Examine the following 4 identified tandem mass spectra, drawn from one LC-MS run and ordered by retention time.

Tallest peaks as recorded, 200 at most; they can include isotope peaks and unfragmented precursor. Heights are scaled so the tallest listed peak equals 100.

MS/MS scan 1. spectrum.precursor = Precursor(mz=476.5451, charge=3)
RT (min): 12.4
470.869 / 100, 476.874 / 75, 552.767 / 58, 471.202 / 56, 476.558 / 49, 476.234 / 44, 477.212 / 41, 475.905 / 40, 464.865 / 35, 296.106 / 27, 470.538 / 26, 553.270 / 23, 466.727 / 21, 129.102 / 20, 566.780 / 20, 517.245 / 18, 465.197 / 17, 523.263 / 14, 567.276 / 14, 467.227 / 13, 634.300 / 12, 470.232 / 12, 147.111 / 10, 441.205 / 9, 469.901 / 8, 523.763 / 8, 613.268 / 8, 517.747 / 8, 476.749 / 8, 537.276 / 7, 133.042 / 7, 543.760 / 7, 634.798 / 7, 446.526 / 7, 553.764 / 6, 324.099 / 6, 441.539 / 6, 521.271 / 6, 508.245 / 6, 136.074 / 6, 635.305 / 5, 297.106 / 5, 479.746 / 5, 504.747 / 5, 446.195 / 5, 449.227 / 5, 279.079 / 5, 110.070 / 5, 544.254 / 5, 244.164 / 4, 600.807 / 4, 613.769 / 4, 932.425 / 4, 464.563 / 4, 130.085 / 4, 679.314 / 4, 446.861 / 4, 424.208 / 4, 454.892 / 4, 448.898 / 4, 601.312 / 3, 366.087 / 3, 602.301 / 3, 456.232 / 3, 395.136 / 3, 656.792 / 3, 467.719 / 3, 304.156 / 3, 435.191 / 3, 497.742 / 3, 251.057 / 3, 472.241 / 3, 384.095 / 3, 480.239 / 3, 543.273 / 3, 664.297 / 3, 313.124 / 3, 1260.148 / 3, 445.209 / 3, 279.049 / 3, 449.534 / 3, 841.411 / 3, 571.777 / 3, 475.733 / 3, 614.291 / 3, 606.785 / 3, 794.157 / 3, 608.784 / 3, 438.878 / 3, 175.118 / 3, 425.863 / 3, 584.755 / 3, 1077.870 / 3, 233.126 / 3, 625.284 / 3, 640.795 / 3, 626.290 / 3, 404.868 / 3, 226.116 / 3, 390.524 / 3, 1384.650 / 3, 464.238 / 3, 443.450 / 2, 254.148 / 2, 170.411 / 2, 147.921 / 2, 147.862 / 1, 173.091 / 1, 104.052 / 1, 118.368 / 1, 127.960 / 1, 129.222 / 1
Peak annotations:
- 129.102: y1-H2O
- 130.085: y1-NH3
- 133.042: a1
- 136.074: immonium Y
- 147.111: y1
- 173.091: internal-AT
- 296.106: a2
- 297.106: a2 iso1
- 324.099: b2
- 395.136: b3
- 445.209: y4-H2O
- 446.195: y4-NH3
- 466.727: y8(2+)
- 467.227: y8(2+) iso1
- 470.232: internal-PTRD
- 470.538: prec-H2O(3+)
- 470.869: prec-NH3(3+)
- 471.202: prec-NH3(3+) iso1
- 508.245: y9-H2O(2+)
- 517.245: y9(2+)
- 517.747: y9(2+) iso1
- 543.760: y10-H2O(2+)
- 544.254: y10-NH3(2+)
- 552.767: y10(2+)
- 553.270: y10(2+) iso1
- 625.284: y11-H2O(2+)
- 634.300: y11(2+)
- 634.798: y11(2+) iso1
- 635.305: y11(2+) iso2
- 932.425: y8
First choice: C[+57.0215]YATPTRDSNDK [0.90]
Molecular formula: C57H90N18O23S | Observed mass: 1426.613 Da

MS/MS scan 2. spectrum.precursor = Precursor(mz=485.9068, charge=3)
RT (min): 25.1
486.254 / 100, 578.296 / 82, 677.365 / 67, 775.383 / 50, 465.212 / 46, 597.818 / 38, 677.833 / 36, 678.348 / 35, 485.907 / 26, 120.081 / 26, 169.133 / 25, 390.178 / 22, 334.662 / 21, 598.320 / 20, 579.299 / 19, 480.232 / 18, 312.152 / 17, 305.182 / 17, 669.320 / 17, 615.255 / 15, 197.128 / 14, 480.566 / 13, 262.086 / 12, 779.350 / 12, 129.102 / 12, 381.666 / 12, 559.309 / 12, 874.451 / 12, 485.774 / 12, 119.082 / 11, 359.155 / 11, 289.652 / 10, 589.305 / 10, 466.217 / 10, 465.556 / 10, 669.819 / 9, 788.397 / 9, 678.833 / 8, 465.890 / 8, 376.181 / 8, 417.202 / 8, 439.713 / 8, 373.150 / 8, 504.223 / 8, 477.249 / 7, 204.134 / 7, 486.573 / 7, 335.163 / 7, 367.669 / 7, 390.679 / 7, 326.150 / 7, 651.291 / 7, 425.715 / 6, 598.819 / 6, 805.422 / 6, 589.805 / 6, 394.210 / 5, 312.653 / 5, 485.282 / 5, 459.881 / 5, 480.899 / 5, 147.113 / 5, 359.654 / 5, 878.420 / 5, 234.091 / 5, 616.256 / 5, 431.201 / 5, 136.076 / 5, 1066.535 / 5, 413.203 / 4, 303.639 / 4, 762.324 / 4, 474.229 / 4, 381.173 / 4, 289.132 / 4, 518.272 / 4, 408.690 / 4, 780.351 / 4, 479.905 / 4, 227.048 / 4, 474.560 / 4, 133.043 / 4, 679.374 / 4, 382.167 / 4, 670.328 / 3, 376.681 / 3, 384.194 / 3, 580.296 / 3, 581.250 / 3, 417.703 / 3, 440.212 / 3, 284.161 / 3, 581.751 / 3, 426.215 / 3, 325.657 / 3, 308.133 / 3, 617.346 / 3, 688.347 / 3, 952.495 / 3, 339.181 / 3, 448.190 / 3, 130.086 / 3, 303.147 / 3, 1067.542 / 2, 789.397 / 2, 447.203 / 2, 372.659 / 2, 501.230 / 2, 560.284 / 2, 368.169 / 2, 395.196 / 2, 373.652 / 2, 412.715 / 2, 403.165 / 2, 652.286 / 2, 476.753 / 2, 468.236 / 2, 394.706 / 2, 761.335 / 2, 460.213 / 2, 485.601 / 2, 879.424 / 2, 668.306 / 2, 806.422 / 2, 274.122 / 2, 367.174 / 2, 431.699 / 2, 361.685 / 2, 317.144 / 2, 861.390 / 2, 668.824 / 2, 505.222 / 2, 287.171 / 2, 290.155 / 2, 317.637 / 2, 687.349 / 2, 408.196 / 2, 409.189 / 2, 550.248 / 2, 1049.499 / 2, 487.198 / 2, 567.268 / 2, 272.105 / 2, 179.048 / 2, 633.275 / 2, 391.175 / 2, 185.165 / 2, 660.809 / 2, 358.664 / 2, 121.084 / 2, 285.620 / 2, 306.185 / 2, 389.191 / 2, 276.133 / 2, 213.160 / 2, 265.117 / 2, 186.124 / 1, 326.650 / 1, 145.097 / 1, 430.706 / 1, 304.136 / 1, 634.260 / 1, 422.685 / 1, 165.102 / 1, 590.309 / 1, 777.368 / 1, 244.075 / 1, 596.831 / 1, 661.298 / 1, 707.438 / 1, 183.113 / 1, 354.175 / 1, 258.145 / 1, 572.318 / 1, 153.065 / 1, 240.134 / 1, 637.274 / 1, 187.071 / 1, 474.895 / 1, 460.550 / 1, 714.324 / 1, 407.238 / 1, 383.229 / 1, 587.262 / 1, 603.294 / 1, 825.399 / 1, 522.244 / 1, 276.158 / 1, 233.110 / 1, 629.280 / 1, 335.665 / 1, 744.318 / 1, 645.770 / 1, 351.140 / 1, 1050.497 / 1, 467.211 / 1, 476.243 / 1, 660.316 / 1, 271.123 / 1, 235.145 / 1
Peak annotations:
- 120.081: immonium F
- 121.084: immonium F iso1
- 129.102: y1-H2O
- 130.086: y1-NH3
- 133.043: immonium C(cam)
- 147.113: y1
- 185.165: internal-VL-CO
- 186.124: y2-H2O
- 204.134: y2
- 213.160: internal-VL
- 233.110: y4(2+)
- 234.091: a2
- 244.075: b2-H2O
- 262.086: b2
- 274.122: internal-LC[+57.0215]
- 276.133: internal-FQ
- 287.171: y3-H2O
- 289.132: internal-C[+57.0215]K
- 289.652: y5(2+)
- 290.155: y5(2+) iso1
- 305.182: y3
- 306.185: y3 iso1
- 317.144: b5-H2O(2+)
- 317.637: b5-NH3(2+)
- 326.150: b5(2+)
- 326.650: b5(2+) iso1
- 373.150: b3-NH3
- 381.173: b6-H2O(2+)
- 381.666: b6-NH3(2+)
- 382.167: b6-NH3(2+) iso1
- 390.178: b3
- 394.210: y7-H2O(2+)
- 394.706: y7-NH3(2+)
- 430.706: b7-H2O(2+)
- 431.201: b7-NH3(2+)
- 431.699: b7-NH3(2+) iso1
- 439.713: b7(2+)
- 440.212: b7(2+) iso1
- 447.203: y4-H2O
- 448.190: y4-NH3
- 465.212: y4
- 466.217: y4 iso1
- 468.236: y8-NH3(2+)
- 476.753: y8(2+)
- 479.905: prec-H2O(3+)
- 480.232: prec-NH3(3+)
- 480.566: prec-NH3(3+) iso1
- 480.899: prec-NH3(3+) iso2
- 485.907: prec(3+)
- 504.223: b4
- 505.222: b4 iso1
- 518.272: internal-KNFQ
- 560.284: y5-H2O
- 567.268: b9-H2O(2+)
- 578.296: y5
- 579.299: y5 iso1
- 589.305: y10-NH3(2+)
- 589.805: y10-NH3(2+) iso1
- 590.309: y10-NH3(2+) iso2
- 597.818: y10(2+)
- 598.320: y10(2+) iso1
- 598.819: y10(2+) iso2
- 633.275: b5-H2O
- 634.260: b5-NH3
- 651.291: b5
- 668.824: y11-H2O(2+)
- 669.320: y11-NH3(2+)
- 669.819: y11-NH3(2+) iso1
- 677.365: y6
- 677.833: y11(2+)
- 761.335: b6-H2O
- 762.324: b6-NH3
- 779.350: b6
- 780.351: b6 iso1
- 788.397: y7-NH3
- 789.397: y7-NH3 iso1
- 805.422: y7
- 806.422: y7 iso1
- 861.390: b7-NH3
- 878.420: b7
- 879.424: b7 iso1
- 952.495: y8
- 1049.499: y9-NH3
- 1050.497: y9-NH3 iso1
- 1066.535: y9
- 1067.542: y9 iso1
First choice: TC[+57.0215]KNFQVLC[+57.0215]TGK [0.99]
Molecular formula: C61H102N18O19S2 | Observed mass: 1454.699 Da

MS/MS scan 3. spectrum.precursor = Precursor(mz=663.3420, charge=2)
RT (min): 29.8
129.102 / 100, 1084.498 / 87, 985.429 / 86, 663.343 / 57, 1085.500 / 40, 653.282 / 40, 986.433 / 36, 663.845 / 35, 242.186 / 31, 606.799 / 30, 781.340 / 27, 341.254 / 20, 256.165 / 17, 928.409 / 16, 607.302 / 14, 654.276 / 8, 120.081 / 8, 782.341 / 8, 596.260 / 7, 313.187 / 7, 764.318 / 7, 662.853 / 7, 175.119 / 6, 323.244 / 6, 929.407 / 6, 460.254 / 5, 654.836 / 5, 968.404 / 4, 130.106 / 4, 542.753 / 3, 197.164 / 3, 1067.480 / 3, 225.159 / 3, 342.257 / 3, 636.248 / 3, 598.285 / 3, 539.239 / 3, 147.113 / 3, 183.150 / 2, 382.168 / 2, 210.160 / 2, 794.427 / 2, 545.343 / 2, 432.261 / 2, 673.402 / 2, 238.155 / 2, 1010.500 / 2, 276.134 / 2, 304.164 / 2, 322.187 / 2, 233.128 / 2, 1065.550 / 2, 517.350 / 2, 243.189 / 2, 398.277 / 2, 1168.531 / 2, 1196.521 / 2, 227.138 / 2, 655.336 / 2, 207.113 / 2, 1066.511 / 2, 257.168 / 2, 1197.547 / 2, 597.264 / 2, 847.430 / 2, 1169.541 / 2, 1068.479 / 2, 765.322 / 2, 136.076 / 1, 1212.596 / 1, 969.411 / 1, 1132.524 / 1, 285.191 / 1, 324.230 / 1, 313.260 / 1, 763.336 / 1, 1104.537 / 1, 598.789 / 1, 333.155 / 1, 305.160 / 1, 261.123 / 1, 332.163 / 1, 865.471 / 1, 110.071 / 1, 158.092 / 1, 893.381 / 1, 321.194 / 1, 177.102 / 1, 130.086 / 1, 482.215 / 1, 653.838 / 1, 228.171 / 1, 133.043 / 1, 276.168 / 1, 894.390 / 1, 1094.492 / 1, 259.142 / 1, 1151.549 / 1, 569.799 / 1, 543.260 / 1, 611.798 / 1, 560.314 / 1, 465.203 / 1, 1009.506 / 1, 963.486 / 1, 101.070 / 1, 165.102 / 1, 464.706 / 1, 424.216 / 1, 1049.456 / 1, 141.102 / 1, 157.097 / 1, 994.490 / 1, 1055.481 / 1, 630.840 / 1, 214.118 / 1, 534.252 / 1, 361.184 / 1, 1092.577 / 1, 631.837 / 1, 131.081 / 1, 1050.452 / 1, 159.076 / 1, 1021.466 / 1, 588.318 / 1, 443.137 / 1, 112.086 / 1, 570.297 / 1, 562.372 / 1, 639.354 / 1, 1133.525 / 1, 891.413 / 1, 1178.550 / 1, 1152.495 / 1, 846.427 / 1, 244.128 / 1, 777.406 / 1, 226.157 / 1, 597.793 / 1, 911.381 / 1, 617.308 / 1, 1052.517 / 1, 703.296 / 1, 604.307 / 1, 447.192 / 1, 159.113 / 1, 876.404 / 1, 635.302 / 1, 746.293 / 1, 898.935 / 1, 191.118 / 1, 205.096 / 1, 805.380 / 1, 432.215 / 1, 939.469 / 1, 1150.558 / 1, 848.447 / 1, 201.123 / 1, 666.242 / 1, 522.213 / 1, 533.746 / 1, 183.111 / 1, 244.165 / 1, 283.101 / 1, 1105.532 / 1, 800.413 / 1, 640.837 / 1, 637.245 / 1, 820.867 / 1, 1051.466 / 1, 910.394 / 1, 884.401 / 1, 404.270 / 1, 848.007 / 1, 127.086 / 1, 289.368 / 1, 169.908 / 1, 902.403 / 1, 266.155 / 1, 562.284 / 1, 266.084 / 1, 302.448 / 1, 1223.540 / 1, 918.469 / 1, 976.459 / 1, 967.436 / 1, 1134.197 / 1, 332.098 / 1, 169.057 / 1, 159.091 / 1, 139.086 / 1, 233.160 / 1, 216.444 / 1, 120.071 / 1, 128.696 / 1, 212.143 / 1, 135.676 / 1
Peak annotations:
- 101.070: immonium Q
- 112.086: immonium R-NH3
- 120.081: immonium F
- 129.102: internal-VG-CO
- 130.106: internal-VG-CO iso1
- 133.043: immonium C(cam)
- 157.097: internal-VG
- 158.092: y1-NH3
- 175.119: y1
- 177.102: internal-GF-CO
- 205.096: internal-GF
- 225.159: b2-NH3
- 228.171: internal-KV
- 242.186: b2
- 243.189: b2 iso1
- 276.134: internal-FQ
- 285.191: internal-KVG
- 304.164: internal-VGF
- 305.160: y2-NH3
- 313.260: a3
- 322.187: y2
- 323.244: b3-H2O
- 324.230: b3-NH3
- 333.155: internal-GFQ
- 341.254: b3
- 342.257: b3 iso1
- 398.277: b4
- 432.261: internal-KVGF
- 464.706: y8(2+)
- 465.203: y8(2+) iso1
- 482.215: y3
- 517.350: a5
- 522.213: y4-NH3
- 539.239: y4
- 542.753: y10(2+)
- 543.260: y10(2+) iso1
- 545.343: b5
- 596.260: y5
- 597.264: y5 iso1
- 598.285: y11-NH3(2+)
- 598.789: y11-NH3(2+) iso1
- 606.799: y11(2+)
- 607.302: y11(2+) iso1
- 653.282: y6
- 663.343: prec(2+)
- 663.845: prec(2+) iso1
- 673.402: b6
- 764.318: y7-NH3
- 765.322: y7-NH3 iso1
- 781.340: y7
- 782.341: y7 iso1
- 911.381: y8-NH3
- 928.409: y8
- 929.407: y8 iso1
- 968.404: y9-NH3
- 969.411: y9-NH3 iso1
- 985.429: y9
- 986.433: y9 iso1
- 1067.480: y10-NH3
- 1068.479: y10-NH3 iso1
- 1084.498: y10
- 1085.500: y10 iso1
- 1212.596: y11
First choice: LKVGFQGGGC[+57.0215]FR [0.99]
Molecular formula: C59H92N18O15S | Observed mass: 1324.669 Da

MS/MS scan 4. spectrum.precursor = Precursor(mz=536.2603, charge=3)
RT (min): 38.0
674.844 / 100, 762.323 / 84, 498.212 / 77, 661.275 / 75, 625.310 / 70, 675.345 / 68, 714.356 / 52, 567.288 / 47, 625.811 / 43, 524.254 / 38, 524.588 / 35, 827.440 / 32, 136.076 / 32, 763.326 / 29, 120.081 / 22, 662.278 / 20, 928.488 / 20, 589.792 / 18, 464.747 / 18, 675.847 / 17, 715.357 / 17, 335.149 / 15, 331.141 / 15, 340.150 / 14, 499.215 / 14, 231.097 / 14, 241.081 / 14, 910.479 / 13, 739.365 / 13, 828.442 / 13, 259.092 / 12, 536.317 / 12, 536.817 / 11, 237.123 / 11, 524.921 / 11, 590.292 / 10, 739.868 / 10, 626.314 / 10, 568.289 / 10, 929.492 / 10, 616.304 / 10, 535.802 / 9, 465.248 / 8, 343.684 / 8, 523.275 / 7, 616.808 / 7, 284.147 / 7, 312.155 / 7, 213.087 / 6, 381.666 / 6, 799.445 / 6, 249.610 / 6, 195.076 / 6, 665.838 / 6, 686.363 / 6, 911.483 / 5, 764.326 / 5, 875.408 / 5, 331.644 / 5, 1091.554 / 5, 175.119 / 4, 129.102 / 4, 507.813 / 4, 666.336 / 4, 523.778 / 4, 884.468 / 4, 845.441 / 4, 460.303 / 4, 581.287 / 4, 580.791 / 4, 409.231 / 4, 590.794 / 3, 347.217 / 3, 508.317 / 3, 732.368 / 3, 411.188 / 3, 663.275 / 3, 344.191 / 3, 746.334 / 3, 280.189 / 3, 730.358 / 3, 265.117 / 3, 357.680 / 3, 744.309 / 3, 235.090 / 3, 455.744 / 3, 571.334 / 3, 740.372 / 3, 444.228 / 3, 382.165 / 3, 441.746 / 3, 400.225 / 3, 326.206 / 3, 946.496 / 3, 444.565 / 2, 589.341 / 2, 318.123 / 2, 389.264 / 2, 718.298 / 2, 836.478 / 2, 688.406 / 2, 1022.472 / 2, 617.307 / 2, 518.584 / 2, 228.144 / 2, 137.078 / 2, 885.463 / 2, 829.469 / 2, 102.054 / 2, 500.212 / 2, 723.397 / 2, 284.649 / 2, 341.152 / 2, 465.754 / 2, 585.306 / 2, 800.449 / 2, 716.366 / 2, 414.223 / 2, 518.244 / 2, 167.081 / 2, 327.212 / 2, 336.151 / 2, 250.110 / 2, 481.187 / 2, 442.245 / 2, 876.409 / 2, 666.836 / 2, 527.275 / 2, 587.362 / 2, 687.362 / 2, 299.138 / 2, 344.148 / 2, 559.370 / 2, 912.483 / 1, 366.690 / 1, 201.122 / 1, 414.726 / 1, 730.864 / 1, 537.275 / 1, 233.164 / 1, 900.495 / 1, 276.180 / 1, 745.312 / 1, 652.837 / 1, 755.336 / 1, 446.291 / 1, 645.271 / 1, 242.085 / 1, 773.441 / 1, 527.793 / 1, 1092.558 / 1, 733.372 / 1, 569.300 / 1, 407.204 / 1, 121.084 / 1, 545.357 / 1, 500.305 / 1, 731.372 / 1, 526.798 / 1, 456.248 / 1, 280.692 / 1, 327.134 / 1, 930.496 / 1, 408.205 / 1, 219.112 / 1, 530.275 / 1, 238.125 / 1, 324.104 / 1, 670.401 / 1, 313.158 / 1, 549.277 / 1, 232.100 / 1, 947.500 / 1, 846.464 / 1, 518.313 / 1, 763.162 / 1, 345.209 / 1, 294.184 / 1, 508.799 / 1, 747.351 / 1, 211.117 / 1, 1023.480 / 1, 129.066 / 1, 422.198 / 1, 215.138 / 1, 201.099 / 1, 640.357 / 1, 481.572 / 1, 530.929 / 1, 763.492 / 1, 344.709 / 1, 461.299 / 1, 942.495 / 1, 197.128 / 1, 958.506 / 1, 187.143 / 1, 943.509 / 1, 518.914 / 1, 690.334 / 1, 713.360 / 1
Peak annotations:
- 102.054: a1
- 120.081: immonium F
- 121.084: immonium F iso1
- 136.076: immonium Y
- 137.078: immonium Y iso1
- 175.119: y1
- 187.143: internal-LT-CO
- 197.128: internal-LT-H2O
- 215.138: internal-LT
- 228.144: internal-AR
- 231.097: a2
- 232.100: a2 iso1
- 237.123: internal-TY-CO
- 238.125: internal-TY-CO iso1
- 241.081: b2-H2O
- 242.085: b2-H2O iso1
- 249.610: y3(2+)
- 250.110: y3(2+) iso1
- 259.092: b2
- 265.117: internal-TY
- 284.147: b5-H2O(2+)
- 284.649: b5-H2O(2+) iso1
- 299.138: internal-YY-CO
- 318.123: y2-NH3
- 324.104: internal-YC[+57.0215]
- 327.134: internal-YY
- 327.212: internal-VAR
- 331.141: y4(2+)
- 331.644: y4(2+) iso1
- 335.149: y2
- 336.151: y2 iso1
- 340.150: b3-H2O
- 341.152: b3-H2O iso1
- 357.680: b6-H2O(2+)
- 366.690: b6(2+)
- 381.666: y5(2+)
- 382.165: y5(2+) iso1
- 411.188: b4-H2O
- 414.223: b7-H2O(2+)
- 414.726: b7-H2O(2+) iso1
- 464.747: b8-H2O(2+)
- 465.248: b8-H2O(2+) iso1
- 465.754: b8-H2O(2+) iso2
- 481.187: y3-NH3
- 498.212: y3
- 499.215: y3 iso1
- 567.288: b5-H2O
- 568.289: b5-H2O iso1
- 580.791: y8-H2O(2+)
- 589.792: y8(2+)
- 590.292: y8(2+) iso1
- 590.794: y8(2+) iso2
- 616.304: y9-H2O(2+)
- 616.808: y9-H2O(2+) iso1
- 617.307: y9-H2O(2+) iso2
- 625.310: y9(2+)
- 625.811: y9(2+) iso1
- 626.314: y9(2+) iso2
- 661.275: y4
- 662.278: y4 iso1
- 663.275: y4 iso2
- 665.838: y10-H2O(2+)
- 666.336: y10-H2O(2+) iso1
- 666.836: y10-H2O(2+) iso2
- 674.844: y10(2+)
- 675.345: y10(2+) iso1
- 675.847: y10(2+) iso2
- 714.356: b6-H2O
- 715.357: b6-H2O iso1
- 716.366: b6-H2O iso2
- 730.358: y11-H2O(2+)
- 730.864: y11-H2O(2+) iso1
- 731.372: y11-H2O(2+) iso2
- 732.368: b6
- 733.372: b6 iso1
- 739.365: y11(2+)
- 739.868: y11(2+) iso1
- 740.372: y11(2+) iso2
- 744.309: y5-H2O
- 745.312: y5-H2O iso1
- 762.323: y5
- 763.326: y5 iso1
- 764.326: y5 iso2
- 827.440: b7-H2O
- 828.442: b7-H2O iso1
- 875.408: y6
- 876.409: y6 iso1
- 928.488: b8-H2O
- 929.492: b8-H2O iso1
- 930.496: b8-H2O iso2
- 946.496: b8
- 947.500: b8 iso1
- 1022.472: y7
- 1023.480: y7 iso1
- 1091.554: b9-H2O
- 1092.558: b9-H2O iso1
First choice: EEVARFLTYYC[+57.0215]R [0.99]
Molecular formula: C72H107N19O21S | Observed mass: 1605.759 Da

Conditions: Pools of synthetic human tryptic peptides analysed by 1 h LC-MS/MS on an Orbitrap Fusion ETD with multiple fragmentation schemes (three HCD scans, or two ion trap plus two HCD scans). Recorded for this sample: run type: standard. Note that fragmentation was by HCD. Source: synthetic peptides.